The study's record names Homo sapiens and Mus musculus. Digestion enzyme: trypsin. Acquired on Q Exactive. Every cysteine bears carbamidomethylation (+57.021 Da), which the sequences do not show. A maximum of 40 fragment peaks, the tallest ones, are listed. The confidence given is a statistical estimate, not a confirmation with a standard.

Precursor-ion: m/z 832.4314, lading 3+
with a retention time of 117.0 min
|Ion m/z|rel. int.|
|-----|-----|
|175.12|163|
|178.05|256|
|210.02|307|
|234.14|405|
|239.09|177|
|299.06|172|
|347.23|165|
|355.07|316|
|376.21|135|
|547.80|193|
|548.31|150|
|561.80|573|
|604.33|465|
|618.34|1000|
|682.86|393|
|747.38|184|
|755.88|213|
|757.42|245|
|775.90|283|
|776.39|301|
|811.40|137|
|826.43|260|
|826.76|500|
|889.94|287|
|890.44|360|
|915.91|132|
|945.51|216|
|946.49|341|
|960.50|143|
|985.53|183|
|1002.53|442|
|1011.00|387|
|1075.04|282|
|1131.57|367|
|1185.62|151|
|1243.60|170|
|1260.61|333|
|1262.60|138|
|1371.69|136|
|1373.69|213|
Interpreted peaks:
y2 +SK 234.14
y3 +L 347.23
y5 +EQ 604.33
y8 +PMI 945.51
y9 +G 1002.53
y10 +E 1131.57
y11 +E 1260.61
y12 +L 1373.69
y13++ +H 755.88
b6 757.42
b8 +VE 985.53
b9++ +H 561.80
b10++ +L 618.34
b11++ +E 682.86
b12++ +E 747.38
b13++ +G 775.90
b15++ +PM 889.94
b16++ +I 946.49
b17++ +E 1011.00
b18++ +Q 1075.04
y11-NH3 1243.60
y14-H2O++ 811.40
parent-H2O+++ 826.43
parent-NH3+++ 826.76
b15++ isotope 890.44
Proposed peptides:
#1 TRLEEKVEHLEEGPMIEQLSK | secure, 99%
Precursor error: -0.5 ppm; Share of listed intensity explained: 75%; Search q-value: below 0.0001; Protein: Large ribosomal subunit protein mL42 (MRPL42, Q9Y6G3); Protein positions: 94-114; Species: Homo sapiens; Stretches of unproven order: T1-K6, V7-E8, P14-M15, S20-K21